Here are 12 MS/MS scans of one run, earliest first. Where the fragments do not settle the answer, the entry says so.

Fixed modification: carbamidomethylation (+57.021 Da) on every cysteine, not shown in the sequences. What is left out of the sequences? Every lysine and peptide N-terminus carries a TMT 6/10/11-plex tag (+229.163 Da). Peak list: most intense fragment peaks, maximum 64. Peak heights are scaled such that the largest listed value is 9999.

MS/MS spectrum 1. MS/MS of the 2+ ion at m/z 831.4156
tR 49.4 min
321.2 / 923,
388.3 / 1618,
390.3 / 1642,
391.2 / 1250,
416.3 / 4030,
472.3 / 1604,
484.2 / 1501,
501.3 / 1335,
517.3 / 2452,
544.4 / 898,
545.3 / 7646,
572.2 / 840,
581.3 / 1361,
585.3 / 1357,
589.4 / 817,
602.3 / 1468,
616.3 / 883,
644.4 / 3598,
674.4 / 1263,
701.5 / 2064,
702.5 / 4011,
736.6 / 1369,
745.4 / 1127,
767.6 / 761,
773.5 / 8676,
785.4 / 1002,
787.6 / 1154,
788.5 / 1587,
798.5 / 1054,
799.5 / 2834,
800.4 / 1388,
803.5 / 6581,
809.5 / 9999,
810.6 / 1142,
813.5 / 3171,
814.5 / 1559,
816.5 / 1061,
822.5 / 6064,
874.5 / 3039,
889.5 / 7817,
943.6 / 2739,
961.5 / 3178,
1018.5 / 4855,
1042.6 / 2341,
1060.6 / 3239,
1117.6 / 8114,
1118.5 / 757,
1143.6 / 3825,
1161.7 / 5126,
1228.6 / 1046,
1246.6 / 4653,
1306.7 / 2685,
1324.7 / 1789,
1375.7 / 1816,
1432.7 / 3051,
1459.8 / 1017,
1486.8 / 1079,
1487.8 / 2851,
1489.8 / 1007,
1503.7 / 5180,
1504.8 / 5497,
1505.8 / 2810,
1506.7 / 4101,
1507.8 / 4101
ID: GQ[Deamidated]EVETSVTYYR
Est. probability: 98%
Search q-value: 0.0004 | Precursor neutral mass: 1660.817 Da
Annotation: {"321.2": "y2-NH3", "388.3": "a2", "416.3": "b2", "484.2": "y3-NH3", "501.3": "y3", "517.3": "a3", "545.3": "b3", "585.3": "y4-NH3", "602.3": "y4", "616.3": "a4", "644.4": "b4", "701.5": "y5", "745.4": "a5", "773.5": "b5", "788.5": "y6", "822.5": "precursor-H2O++", "874.5": "b6", "889.5": "y7", "943.6": "b7-H2O", "961.5": "b7", "1018.5": "y8", "1042.6": "b8-H2O", "1060.6": "b8", "1117.6": "y9", "1118.5": "y9 13C", "1143.6": "b9-H2O", "1161.7": "b9", "1228.6": "y10-H2O", "1246.6": "y10", "1306.7": "b10-H2O", "1324.7": "b10", "1375.7": "y11", "1459.8": "a11", "1487.8": "b11"}

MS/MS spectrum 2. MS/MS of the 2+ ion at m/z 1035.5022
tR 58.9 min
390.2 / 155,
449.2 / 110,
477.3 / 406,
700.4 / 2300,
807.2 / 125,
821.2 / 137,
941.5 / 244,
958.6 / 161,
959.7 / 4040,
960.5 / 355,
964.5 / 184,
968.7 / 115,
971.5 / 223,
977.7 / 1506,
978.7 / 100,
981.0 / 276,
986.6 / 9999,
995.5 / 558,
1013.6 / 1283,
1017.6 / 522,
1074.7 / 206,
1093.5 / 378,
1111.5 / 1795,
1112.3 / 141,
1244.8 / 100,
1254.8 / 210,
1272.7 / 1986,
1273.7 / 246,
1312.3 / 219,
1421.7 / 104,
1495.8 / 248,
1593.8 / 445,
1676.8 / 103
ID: CSPGS[Phospho]PTDPNATLSK
Est. probability: 90%
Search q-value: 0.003 | Precursor neutral mass: 2068.990 Da
Annotation: {"390.2": "b1", "477.3": "b2", "700.4": "b5-H3PO4", "941.5": "y7-H2O", "959.7": "y7", "960.5": "y7 13C", "986.6": "precursor-H3PO4++", "1013.6": "b8-H3PO4", "1074.7": "y8", "1093.5": "b8-H2O", "1111.5": "b8", "1112.3": "b8 13C", "1254.8": "y10-H2O", "1272.7": "y10", "1273.7": "y10 13C", "1421.7": "y11-H2O", "1495.8": "y13-H3PO4", "1593.8": "y13", "1676.8": "b14-H2O"}

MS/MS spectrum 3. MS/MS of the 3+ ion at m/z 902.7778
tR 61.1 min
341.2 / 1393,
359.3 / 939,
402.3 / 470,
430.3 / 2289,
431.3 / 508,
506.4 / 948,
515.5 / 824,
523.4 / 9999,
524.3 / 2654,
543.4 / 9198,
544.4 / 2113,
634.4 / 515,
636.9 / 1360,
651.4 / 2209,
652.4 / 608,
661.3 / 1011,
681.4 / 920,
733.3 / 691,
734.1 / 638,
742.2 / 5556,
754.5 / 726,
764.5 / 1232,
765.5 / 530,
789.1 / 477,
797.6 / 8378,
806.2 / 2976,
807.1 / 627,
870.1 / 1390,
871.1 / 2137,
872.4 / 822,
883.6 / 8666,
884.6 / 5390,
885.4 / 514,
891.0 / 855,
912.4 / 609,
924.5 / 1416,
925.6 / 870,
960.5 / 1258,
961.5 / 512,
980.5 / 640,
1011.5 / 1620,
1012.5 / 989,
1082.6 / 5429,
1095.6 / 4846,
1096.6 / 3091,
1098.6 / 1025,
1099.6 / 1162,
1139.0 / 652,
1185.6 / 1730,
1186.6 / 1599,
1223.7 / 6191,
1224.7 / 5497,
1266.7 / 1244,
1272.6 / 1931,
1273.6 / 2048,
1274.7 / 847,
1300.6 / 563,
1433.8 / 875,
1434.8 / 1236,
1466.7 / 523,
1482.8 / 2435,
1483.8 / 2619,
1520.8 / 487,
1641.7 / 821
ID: EAIPGGEPDQPLSSSSCLQPNHR via the M+1 peak
Est. probability: 65%
Alternative assignments: EAIPGGEPDQ[Deamidated]PLSSSSCLQPNHR, 30%
Deamidation and a 13C precursor both add about 1 Da.
Precursor neutral mass: 2705.312 Da (M+1 peak)
Annotation (best match): {"359.3": "b1", "402.3": "a2", "430.3": "b2", "431.3": "b2 13C", "506.4": "y8++ or y4-NH3", "515.5": "a3", "523.4": "y4", "524.3": "y4 13C", "543.4": "b3", "544.4": "b3 13C", "634.4": "y5-NH3", "636.9": "y11++", "651.4": "y5", "652.4": "y5 13C", "661.3": "b11++", "742.2": "y13++", "754.5": "b6", "764.5": "y6", "765.5": "y6 13C", "806.2": "y14++", "883.6": "b7", "884.6": "b7 13C", "912.4": "y16++", "924.5": "y7", "925.6": "y7 13C", "980.5": "b8", "1011.5": "y8", "1012.5": "y8 13C", "1095.6": "b9", "1096.6": "b9 13C", "1098.6": "y9", "1139.0": "y21++", "1185.6": "y10", "1186.6": "y10 13C", "1223.7": "b10", "1224.7": "b10 13C", "1272.6": "y11", "1433.8": "b12", "1482.8": "y13", "1483.8": "y13 13C", "1520.8": "b13"}

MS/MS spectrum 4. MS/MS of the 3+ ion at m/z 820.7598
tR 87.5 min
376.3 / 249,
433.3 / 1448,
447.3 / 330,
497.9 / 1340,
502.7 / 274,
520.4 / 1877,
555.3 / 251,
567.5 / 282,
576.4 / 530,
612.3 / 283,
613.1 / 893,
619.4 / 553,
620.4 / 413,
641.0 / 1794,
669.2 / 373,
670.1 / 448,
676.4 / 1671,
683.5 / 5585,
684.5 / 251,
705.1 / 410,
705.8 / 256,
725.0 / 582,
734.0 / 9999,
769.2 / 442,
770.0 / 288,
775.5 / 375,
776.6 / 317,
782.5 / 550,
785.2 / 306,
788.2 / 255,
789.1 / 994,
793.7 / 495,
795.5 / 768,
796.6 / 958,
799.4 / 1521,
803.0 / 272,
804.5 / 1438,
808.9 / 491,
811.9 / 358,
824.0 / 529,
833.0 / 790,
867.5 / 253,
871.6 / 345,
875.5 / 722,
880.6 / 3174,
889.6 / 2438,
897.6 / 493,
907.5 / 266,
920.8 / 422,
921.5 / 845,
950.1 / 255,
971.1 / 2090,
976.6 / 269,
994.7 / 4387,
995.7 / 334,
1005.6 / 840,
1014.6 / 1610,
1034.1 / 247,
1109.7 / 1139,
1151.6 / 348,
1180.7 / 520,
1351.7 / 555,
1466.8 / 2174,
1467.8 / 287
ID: THSVN[Ammonia-loss]GITEEADPTIYSGK
Est. probability: 50%
Precursor neutral mass: 2459.258 Da
Annotation: {"376.3": "y1", "433.3": "y2", "497.9": "y7++", "520.4": "y3", "555.3": "b3", "576.4": "b9++", "641.0": "b10++", "676.4": "b11++", "683.5": "y4", "684.5": "y4 13C", "734.0": "b12++", "782.5": "b13++", "796.6": "y5", "824.0": "b14-H2O++", "833.0": "b14++", "880.6": "b15-H2O++ or y6-NH3", "889.6": "b15++", "897.6": "y6", "921.5": "b7", "971.1": "b16++", "976.6": "y7-H2O", "994.7": "y7", "995.7": "y7 13C", "1005.6": "b8-NH3 or b17-H2O++", "1014.6": "b17++", "1034.1": "b18-H2O++", "1109.7": "y8", "1151.6": "b9", "1180.7": "y9", "1351.7": "b11", "1466.8": "b12", "1467.8": "b12 13C"}

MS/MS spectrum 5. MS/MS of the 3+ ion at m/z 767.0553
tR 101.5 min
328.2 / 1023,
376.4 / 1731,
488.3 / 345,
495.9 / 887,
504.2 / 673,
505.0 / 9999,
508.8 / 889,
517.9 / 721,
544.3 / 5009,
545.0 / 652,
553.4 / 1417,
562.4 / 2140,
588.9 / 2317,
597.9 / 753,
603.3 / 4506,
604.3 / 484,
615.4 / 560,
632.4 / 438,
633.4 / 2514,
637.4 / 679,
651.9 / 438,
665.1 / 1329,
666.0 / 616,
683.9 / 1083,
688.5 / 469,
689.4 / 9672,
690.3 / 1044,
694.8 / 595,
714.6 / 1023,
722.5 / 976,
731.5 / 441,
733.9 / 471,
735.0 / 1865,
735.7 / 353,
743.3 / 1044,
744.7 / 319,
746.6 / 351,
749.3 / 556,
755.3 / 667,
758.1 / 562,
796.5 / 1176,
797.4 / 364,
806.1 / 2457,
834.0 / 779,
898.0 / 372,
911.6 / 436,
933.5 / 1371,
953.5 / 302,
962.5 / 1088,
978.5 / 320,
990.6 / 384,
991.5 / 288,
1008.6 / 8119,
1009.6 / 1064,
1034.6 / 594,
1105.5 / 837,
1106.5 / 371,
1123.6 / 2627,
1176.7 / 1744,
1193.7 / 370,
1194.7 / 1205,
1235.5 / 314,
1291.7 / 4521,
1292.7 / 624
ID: TSDGVPFTAADPDYQEK
Est. probability: 99%
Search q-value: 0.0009 | Precursor neutral mass: 2298.144 Da
Annotation: {"376.4": "y1", "505.0": "y6++", "508.8": "b8-H2O++", "517.9": "b8++", "544.3": "b9-H2O++", "553.4": "b9++", "562.4": "a4 or y7++", "588.9": "b10++ or y8-H2O++", "597.9": "y8++", "615.4": "y3-H2O", "633.4": "y3", "637.4": "b11-H2O++", "683.9": "y10++", "689.4": "b5", "690.3": "b5 13C", "796.5": "y4", "797.4": "y4 13C", "806.1": "y12++", "834.0": "b14++", "898.0": "b15++", "911.6": "y5", "933.5": "b7", "953.5": "b16-H2O++", "962.5": "b16++", "990.6": "y6-H2O", "1008.6": "y6", "1009.6": "y6 13C", "1034.6": "b8", "1105.5": "b9 or y7-H2O", "1123.6": "y7", "1176.7": "b10", "1194.7": "y8", "1291.7": "b11", "1292.7": "b11 13C"}

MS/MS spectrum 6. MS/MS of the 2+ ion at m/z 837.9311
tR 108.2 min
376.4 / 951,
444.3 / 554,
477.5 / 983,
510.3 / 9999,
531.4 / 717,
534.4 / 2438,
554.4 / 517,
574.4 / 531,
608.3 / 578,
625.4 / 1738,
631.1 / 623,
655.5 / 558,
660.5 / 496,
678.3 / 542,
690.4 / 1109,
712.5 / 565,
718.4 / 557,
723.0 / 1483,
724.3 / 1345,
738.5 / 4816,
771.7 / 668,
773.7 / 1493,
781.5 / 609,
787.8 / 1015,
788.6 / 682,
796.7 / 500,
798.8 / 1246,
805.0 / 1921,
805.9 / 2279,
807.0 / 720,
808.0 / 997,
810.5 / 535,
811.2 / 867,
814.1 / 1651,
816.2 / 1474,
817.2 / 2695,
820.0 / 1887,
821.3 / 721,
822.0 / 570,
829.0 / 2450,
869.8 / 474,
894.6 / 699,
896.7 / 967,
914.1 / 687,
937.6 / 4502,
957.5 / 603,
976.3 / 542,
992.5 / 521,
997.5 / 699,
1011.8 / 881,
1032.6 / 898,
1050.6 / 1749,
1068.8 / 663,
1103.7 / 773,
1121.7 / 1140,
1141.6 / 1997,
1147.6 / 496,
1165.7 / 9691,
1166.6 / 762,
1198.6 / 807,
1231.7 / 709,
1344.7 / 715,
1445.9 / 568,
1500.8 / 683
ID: TLSFGSDLN[Deamidated]YATR
Est. probability: 99%
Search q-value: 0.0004 | Precursor neutral mass: 1673.848 Da
Annotation: {"444.3": "b2", "510.3": "y4", "531.4": "b3", "608.3": "y5-NH3", "625.4": "y5", "660.5": "b4-H2O", "678.3": "b4", "738.5": "y6", "829.0": "precursor-H2O++", "937.6": "b7", "997.5": "y9", "1032.6": "b8-H2O", "1050.6": "b8", "1147.6": "b9-H2O", "1165.7": "b9", "1166.6": "b9 13C", "1231.7": "y11", "1344.7": "y12", "1500.8": "b12"}

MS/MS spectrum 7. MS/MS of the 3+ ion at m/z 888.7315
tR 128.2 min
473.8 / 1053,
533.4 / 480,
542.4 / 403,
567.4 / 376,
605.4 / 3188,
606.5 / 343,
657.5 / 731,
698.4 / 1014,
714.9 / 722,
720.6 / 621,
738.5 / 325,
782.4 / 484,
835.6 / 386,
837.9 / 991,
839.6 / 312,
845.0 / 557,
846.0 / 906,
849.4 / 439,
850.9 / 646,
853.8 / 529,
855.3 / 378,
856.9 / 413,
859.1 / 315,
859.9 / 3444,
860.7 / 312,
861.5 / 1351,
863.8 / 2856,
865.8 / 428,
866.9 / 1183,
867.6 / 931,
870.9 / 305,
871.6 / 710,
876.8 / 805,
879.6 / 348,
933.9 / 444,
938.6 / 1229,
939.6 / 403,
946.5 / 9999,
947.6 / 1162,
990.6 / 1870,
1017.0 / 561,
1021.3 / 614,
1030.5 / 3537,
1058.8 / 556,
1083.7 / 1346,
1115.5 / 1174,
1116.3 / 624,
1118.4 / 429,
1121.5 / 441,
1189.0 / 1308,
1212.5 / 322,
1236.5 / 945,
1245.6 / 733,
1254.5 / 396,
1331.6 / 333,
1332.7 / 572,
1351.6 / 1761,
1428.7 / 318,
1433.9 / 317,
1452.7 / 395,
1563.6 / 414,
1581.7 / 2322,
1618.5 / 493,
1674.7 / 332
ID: SSYMYEMDDTEHPEDGIFIR
Est. probability: 99%
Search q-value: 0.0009 | Precursor neutral mass: 2663.173 Da
Annotation: {"473.8": "y8++", "542.4": "y9++", "567.4": "b3", "605.4": "y5", "606.5": "y5 13C", "657.5": "y11++", "698.4": "b4", "714.9": "y12++", "720.6": "y6", "782.4": "b11-H2O++", "837.9": "y14++", "849.4": "y7", "850.9": "b12-H2O++", "859.9": "b12++", "861.5": "b5", "946.5": "y8", "947.6": "y8 13C", "990.6": "b6", "1030.5": "b15++", "1083.7": "y9", "1115.5": "b17++", "1121.5": "b7", "1189.0": "b18++", "1212.5": "y10", "1236.5": "b8", "1245.6": "b19++", "1351.6": "b9", "1428.7": "y12", "1452.7": "b10", "1581.7": "b11", "1674.7": "y14"}

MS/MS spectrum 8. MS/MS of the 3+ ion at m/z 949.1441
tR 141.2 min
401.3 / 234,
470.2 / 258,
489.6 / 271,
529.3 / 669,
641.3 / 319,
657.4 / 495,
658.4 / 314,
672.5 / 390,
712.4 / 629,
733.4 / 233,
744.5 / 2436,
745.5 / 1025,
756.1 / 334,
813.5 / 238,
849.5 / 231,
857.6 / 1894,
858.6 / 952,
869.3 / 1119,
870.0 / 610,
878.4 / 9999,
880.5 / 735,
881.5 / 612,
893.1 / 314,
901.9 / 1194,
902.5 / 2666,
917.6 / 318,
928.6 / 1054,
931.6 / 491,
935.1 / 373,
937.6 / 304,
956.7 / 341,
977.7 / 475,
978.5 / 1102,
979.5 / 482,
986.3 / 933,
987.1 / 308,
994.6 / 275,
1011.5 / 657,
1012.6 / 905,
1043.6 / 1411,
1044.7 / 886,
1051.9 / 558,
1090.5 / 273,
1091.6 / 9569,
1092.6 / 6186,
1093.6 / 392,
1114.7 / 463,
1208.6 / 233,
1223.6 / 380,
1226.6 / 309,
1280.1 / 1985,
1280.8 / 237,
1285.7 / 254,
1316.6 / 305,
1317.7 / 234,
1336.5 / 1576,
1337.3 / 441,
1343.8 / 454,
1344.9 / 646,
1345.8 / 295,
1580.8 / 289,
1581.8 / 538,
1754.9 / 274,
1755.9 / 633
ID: NFDENEIPQEN[Deamidated]GNASVISQQIIR
Est. probability: 85%
Alternative assignments: NFDENEIPQ[Deamidated]ENGNASVISQQIIR, 5%
The doubt is over which residue is modified.
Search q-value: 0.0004 | Precursor neutral mass: 2844.410 Da
Annotation (best match): {"401.3": "y3", "529.3": "y4", "657.4": "y5", "744.5": "y6", "745.5": "y6 13C", "849.5": "b5", "857.6": "y7", "858.6": "y7 13C", "869.3": "y16-H2O++ or y16-NH3++", "878.4": "y16++", "893.1": "b14-H2O++", "901.9": "b14++", "956.7": "y8", "978.5": "b6", "979.5": "b6 13C", "986.3": "b16-H2O++", "1043.6": "y9", "1044.7": "y9 13C", "1091.6": "b7", "1092.6": "b7 13C", "1114.7": "y10", "1280.1": "b21++", "1285.7": "y12", "1316.6": "b9", "1317.7": "b9 13C", "1336.5": "b22++", "1754.9": "y16"}

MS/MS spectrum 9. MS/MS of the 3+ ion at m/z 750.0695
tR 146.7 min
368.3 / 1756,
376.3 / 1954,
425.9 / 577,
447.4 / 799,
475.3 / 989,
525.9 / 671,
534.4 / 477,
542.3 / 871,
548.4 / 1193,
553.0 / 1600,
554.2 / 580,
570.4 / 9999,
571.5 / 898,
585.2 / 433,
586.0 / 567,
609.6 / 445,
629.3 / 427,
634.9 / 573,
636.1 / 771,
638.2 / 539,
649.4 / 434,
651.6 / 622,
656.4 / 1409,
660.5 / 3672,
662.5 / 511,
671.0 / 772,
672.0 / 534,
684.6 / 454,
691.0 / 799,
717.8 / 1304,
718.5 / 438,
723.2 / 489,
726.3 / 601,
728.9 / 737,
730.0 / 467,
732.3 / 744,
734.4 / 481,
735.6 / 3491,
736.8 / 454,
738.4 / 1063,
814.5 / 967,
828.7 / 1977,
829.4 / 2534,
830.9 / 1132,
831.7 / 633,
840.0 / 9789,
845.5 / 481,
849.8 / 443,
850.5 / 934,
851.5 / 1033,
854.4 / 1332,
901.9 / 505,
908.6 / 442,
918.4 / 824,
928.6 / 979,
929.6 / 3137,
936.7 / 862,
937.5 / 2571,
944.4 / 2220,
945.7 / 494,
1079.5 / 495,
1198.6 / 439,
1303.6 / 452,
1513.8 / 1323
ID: NLIPM[Oxidation]DPN[Deamidated]GLSDPYVK
Est. probability: 98%
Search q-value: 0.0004 | Precursor neutral mass: 2247.187 Da
Annotation: {"368.3": "y4++", "376.3": "y1", "425.9": "y5++", "475.3": "y2", "525.9": "y7++", "570.4": "b3", "649.4": "b4-H2O", "656.4": "b10++", "660.5": "y10++", "691.0": "b11-H2O++", "717.8": "y11++", "735.6": "y4", "814.5": "b5", "830.9": "y13-H2O++", "840.0": "y13++", "850.5": "y5", "929.6": "b6", "937.5": "y6", "1198.6": "b9", "1513.8": "b12"}

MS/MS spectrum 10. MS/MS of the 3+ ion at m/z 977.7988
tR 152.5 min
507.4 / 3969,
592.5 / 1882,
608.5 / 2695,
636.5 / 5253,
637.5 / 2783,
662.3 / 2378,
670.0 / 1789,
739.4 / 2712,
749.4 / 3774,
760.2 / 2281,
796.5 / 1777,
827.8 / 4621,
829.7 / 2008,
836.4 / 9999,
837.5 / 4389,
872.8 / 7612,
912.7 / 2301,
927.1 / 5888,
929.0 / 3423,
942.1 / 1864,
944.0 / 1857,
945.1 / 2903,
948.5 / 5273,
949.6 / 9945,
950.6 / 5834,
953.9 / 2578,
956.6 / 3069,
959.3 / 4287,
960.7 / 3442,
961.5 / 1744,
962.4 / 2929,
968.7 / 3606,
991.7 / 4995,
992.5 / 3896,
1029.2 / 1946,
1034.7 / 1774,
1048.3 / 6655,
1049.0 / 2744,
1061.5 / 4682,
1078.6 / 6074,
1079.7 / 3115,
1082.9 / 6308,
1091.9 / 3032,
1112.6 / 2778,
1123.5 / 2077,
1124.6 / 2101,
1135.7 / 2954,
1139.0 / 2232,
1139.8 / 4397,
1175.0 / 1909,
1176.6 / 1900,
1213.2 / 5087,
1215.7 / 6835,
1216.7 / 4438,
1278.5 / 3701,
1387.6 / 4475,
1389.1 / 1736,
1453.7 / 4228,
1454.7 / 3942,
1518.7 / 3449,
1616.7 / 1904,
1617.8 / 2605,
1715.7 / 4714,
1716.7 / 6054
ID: DDSDNGDIN[Deamidated]YDYVHELSLEMK
Est. probability: 70%
Alternative assignments: DDSDNGDINYDYVHELSLEMK via the M+1 peak, 15%
Deamidation and a 13C precursor both add about 1 Da.
Precursor neutral mass: 2930.375 Da
Annotation (best match): {"507.4": "y2", "608.5": "y8++", "636.5": "y3", "637.5": "y3 13C", "662.3": "b4", "739.4": "y10++", "749.4": "y4", "836.4": "y5", "837.5": "y5 13C", "948.5": "b7", "949.6": "y6", "950.6": "y6 13C", "1061.5": "b8", "1078.6": "y7 or y16++", "1091.9": "b17++", "1135.7": "y17++", "1176.6": "b9", "1213.2": "b19++", "1215.7": "y8", "1216.7": "y8 13C", "1278.5": "b20++", "1617.8": "b12", "1716.7": "b13"}

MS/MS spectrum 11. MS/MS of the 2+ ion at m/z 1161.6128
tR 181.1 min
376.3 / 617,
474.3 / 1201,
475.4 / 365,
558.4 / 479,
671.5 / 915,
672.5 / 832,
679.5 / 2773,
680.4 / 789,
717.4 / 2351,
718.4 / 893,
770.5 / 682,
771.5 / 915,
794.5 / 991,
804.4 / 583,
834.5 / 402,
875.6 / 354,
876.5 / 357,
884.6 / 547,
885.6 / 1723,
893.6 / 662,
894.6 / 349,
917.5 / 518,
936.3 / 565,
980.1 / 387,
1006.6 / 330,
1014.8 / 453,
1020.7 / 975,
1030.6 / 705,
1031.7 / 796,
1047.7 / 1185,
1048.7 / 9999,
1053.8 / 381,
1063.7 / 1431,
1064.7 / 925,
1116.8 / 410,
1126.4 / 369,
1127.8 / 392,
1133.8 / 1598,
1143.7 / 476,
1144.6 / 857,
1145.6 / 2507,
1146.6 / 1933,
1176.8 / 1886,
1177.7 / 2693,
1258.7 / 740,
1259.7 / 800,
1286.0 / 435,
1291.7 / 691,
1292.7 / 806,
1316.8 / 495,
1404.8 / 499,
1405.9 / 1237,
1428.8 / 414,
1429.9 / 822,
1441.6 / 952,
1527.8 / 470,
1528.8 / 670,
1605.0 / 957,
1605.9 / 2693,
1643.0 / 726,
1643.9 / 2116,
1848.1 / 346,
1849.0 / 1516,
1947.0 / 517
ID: EN[Deamidated]GADSILDLGLVDSSEK via the M+1 peak
Est. probability: 90%
Precursor neutral mass: 2321.211 Da (M+1 peak)
Annotation: {"376.3": "y1", "474.3": "b2", "475.4": "b2 13C", "679.5": "y4", "680.4": "y4 13C", "717.4": "b5", "718.4": "b5 13C", "794.5": "y5", "804.4": "b6", "875.6": "y6-H2O", "876.5": "y6-NH3", "893.6": "y6", "894.6": "y6 13C", "917.5": "b7", "1006.6": "y7", "1030.6": "b8", "1063.7": "y8", "1064.7": "y8 13C", "1145.6": "b9", "1146.6": "b9 13C", "1176.8": "y9", "1258.7": "b10", "1291.7": "y10", "1404.8": "y11", "1428.8": "b12", "1527.8": "b13", "1605.0": "y13", "1643.0": "b14", "1848.1": "y16"}

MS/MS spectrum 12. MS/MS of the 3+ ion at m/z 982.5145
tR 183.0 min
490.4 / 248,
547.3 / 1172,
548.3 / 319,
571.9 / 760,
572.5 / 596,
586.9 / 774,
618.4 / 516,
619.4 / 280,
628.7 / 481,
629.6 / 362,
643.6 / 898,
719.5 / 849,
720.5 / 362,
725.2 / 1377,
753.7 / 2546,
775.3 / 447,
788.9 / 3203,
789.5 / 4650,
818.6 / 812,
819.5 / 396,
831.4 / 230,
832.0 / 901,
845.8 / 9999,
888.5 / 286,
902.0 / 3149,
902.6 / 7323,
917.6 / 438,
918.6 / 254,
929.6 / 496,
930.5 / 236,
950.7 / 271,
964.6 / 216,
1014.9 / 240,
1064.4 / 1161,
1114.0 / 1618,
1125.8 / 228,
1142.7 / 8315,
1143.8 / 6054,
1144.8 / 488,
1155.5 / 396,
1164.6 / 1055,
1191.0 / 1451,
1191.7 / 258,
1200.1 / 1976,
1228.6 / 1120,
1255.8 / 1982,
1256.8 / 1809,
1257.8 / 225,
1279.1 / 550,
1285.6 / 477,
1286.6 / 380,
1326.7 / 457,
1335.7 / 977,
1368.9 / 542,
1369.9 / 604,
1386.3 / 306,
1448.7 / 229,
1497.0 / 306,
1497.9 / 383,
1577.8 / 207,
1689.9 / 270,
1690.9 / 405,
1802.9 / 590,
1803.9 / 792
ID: HPDYDEEGLYGAILPQ[Deamidated]VVTAGTITR
Est. probability: 85%
Precursor neutral mass: 2944.522 Da
Annotation: {"490.4": "y4", "547.3": "y5", "548.3": "y5 13C", "572.5": "y11++", "586.9": "b8++", "618.4": "y6", "643.6": "b9++", "719.5": "y7", "720.5": "y7 13C", "725.2": "b10++", "753.7": "b11++", "788.9": "b12++", "818.6": "y8", "819.5": "y8 13C", "845.8": "b13++", "902.0": "b14++", "917.6": "y9", "918.6": "y9 13C", "950.7": "b15++", "1064.4": "b17++", "1114.0": "b18++", "1125.8": "y11-H2O", "1143.8": "y11", "1144.8": "y11 13C", "1164.6": "b19++", "1200.1": "b20++", "1228.6": "b21++", "1285.6": "b9", "1286.6": "b9 13C", "1335.7": "b23++", "1369.9": "y13", "1386.3": "b24++", "1448.7": "b10", "1497.9": "y15", "1689.9": "b13", "1802.9": "b14", "1803.9": "b14 13C"}

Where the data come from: The sample comes from Homo sapiens. For digestion, trypsin was used. Acquired on Orbitrap Fusion Lumos with CID. Fragments were measured at unit resolution, so match them within 0.5 m/z.